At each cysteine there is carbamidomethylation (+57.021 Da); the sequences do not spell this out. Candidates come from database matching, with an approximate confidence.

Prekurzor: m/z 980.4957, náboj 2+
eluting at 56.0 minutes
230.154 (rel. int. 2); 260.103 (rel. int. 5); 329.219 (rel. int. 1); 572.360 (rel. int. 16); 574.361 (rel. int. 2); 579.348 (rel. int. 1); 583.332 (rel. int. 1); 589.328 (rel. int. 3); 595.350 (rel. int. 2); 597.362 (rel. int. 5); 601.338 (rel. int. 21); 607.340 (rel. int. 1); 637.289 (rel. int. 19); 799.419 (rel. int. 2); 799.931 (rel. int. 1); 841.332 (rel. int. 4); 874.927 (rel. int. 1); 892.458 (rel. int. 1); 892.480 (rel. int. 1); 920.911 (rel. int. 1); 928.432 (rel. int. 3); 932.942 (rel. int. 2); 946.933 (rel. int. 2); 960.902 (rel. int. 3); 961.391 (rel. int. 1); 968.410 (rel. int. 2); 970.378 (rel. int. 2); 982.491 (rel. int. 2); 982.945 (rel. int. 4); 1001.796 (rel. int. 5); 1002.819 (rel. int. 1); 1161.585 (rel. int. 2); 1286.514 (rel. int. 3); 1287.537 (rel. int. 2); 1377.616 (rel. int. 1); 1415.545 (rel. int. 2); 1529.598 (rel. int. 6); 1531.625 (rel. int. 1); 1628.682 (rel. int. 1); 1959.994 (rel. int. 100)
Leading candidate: LIVTGVSVEVDEQTDRAE
Certainty: low
Precursor neutral mass: 1958.977 Da
Fragment matches:
637.289  y11-NH3++
1377.616  y12
1959.994  precursor

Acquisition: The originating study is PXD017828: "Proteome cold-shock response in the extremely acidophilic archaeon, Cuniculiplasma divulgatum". Source species: Cuniculiplasma divulgatum. The study asks how the acidophilic archaeon Cuniculiplasma divulgatum responds to a short cold shock. Triplicate exponential cultures grown at 37 °C were split; one half was placed at 0 °C for 3 h while the other half stayed at 37 °C, and intracellular proteomes were compared by label-free quantification. Conditions of this sample: strain: S5 (JCM 30642T); material: cells; medium: modified DSMZ medium 88. The peptides come from proteins digested with trypsin.